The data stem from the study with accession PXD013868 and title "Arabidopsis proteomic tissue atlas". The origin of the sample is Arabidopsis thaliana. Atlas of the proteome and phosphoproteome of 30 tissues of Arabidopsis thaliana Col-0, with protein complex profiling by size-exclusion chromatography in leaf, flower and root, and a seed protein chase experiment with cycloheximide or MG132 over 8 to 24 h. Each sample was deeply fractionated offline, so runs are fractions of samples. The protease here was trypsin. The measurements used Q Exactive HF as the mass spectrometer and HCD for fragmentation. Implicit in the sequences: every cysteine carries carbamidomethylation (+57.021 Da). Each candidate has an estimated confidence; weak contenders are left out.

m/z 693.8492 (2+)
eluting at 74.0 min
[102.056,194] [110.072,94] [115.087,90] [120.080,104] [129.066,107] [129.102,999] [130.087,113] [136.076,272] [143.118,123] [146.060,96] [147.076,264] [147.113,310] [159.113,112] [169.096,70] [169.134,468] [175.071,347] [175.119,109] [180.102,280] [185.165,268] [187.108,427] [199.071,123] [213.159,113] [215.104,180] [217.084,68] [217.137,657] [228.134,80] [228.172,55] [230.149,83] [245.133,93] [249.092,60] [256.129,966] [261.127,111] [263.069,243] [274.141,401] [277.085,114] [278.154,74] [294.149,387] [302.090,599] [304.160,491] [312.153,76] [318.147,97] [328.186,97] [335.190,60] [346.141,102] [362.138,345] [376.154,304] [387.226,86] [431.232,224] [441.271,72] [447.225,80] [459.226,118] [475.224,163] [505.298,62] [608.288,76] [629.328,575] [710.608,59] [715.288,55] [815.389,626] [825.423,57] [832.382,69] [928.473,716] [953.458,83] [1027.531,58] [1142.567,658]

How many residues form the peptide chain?
12 amino acid residues.

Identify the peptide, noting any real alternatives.
IMN[Deamidated]VLGEPIDER
How sure: 99%

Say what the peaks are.
imm. E (102.056), y1 (175.119), a2 (217.137), b2 (245.133), y2 (304.160), N[Deamidated]VL internal (328.186), MN[Deamidated]V internal (346.141), a4 (431.232), b4 (459.226), b6 (629.328), y7 (815.389), y8 (928.473), y9 (1027.531), y10 (1142.567)